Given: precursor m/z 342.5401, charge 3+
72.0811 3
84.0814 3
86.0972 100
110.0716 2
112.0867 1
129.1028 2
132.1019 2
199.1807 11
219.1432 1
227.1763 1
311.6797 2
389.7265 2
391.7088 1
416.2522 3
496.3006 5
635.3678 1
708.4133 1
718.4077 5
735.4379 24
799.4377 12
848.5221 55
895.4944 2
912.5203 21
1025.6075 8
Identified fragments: 132.1019 = y1; 496.3006 = y4; 799.4377 = y6; 912.5203 = y7; 227.1763 = b2; 735.4379 = y6-CH4SO; 391.7088 = y6-NH3 2+; 848.5221 = y7-CH4SO; 895.4944 = y7-NH3; 199.1807 = a2; 1025.6075 = prec; 86.0972 = imm L/I; 110.0716 = imm H; 112.0867 = imm R-NH3
Peptide: LLM[+15.9949]RHRAL (99%)
Chemical formula: C44H80N16O10S; Source protein: Protein LDOC1 (LDOC1, O95751); Position in protein: 12-19; Neutral mass: 1024.598 Da; Stretches of unproven order: M3-R4, H5-A7

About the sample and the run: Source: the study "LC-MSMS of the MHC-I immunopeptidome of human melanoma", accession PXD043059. Organism of origin: Homo sapiens. The sample: extract: MHC class I immunoprecipitated peptides. The spectra come from peptides that were not subjected to protease digestion. Data acquired on orbitrap.